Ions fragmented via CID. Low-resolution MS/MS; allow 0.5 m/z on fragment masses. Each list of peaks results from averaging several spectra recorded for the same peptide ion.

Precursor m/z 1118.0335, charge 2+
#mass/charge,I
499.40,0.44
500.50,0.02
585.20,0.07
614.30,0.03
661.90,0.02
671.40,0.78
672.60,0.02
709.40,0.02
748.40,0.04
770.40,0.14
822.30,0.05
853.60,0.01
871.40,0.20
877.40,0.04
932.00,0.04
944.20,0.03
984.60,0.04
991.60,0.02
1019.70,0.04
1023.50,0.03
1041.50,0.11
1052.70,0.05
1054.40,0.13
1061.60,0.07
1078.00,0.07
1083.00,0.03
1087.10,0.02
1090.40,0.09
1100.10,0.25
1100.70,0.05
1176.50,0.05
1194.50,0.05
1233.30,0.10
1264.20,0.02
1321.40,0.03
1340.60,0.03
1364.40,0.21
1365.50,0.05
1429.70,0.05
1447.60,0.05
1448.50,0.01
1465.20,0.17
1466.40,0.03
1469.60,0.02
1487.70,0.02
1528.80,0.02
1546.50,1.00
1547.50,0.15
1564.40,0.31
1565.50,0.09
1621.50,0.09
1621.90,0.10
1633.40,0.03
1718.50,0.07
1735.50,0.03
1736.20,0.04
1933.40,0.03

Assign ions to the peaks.
499.40 is y4, 614.30 is y5, 671.40 is y6, 770.40 is y7, 871.40 is y8, 984.60 is y9, 1041.50 is y10, 1487.70 is y14, 585.20 is b5, 748.40 is b6, 877.40 is b7, 1194.50 is b10, 1364.40 is b12, 1564.40 is b14, 1621.90 is b15, 1023.50 is y10-H2O, 1340.60 is y13-H2O, 1469.60 is y14-H2O, 1090.40 is b9-NH3, 1176.50 is b10-H2O, 1233.30 is b11-H2O, 1447.60 is b13-H2O, 1546.50 is b14-H2O, 1718.50 is b16-H2O, 500.50 is y4 iso1, 672.60 is y6 iso1, 1365.50 is b12 iso1, 1547.50 is b14-H2O iso1, 1565.50 is b14 iso1

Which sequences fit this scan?
C[+39.9949]TIQVYEETSGLTVGDPVQR
Conf.: 99%

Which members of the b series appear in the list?
b5, b6, b7, b10, b12, b14 and b15.

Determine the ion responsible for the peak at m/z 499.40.
m/z 499.40 corresponds to y4, i.e. the last 4 residues (PVQR), charge 1+.